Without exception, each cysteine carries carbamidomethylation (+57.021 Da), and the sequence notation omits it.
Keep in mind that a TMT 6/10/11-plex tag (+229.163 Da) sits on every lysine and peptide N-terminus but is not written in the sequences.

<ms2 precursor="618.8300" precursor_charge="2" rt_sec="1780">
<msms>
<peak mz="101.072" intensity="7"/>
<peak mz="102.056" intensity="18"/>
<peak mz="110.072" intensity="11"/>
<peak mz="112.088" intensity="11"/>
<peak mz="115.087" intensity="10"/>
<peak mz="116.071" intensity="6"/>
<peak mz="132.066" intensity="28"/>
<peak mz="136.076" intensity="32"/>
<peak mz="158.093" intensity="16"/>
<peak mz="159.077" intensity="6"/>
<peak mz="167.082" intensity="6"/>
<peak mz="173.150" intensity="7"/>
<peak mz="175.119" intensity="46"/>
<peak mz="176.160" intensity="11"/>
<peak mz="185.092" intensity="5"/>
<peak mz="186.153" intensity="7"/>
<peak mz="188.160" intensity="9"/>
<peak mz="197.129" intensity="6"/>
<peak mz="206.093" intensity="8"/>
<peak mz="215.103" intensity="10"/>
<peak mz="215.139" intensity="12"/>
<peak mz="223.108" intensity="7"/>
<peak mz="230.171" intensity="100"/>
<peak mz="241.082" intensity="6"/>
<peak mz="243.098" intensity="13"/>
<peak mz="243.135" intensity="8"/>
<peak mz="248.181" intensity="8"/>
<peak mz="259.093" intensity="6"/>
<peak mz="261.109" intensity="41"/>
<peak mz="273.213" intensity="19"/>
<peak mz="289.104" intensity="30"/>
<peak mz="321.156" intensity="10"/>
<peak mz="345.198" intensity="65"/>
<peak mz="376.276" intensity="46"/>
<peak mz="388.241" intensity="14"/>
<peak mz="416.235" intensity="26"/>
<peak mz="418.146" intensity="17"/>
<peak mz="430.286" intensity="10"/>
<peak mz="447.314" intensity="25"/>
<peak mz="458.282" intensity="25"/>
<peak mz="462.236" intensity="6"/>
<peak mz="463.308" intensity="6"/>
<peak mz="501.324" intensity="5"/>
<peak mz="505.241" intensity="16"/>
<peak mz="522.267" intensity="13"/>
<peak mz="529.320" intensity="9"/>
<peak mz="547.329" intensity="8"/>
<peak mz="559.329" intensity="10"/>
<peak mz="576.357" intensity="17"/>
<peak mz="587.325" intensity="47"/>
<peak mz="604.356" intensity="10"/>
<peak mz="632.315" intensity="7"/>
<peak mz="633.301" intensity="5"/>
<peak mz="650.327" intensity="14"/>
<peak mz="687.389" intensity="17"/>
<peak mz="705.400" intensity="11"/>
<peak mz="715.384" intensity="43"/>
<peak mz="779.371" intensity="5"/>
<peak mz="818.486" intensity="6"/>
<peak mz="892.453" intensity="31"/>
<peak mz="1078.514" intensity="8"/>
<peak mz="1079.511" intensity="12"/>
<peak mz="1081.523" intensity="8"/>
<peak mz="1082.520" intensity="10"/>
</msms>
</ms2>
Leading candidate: DLEQPSYR (almost certain)
Modifications: only the fixed ones
Elemental formula: C51[13C]4H86N13[15N]O18
Error: +8.5 ppm
Species: Mus musculus
Stretches of unproven order: P5-Y7
Ion assignments:
- tag ion, 230.17
- b1, 345.20
- b3, 587.33
- y1, 175.12
- b4, 715.38
- imm. Y, 136.08
- y7, 892.45
- b2, 458.28
- imm. E, 102.06
- a4, 687.39
- y1-NH3, 158.09
- y4-NH3, 505.24
- y5, 650.33
- y4, 522.27
- imm. R-NH3, 112.09
- a2, 430.29
- y2-NH3, 321.16
- a3, 559.33
- imm. Q, 101.07
- y5-H2O, 632.32
- y5-NH3, 633.30
- y6, 779.37

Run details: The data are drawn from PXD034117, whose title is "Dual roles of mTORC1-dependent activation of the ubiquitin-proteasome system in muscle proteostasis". The biological material was derived from Mus musculus. Sample conditions: material: skeletal muscle. Proteins were cut into peptides with trypsin. Instrument of acquisition: Q Exactive HF.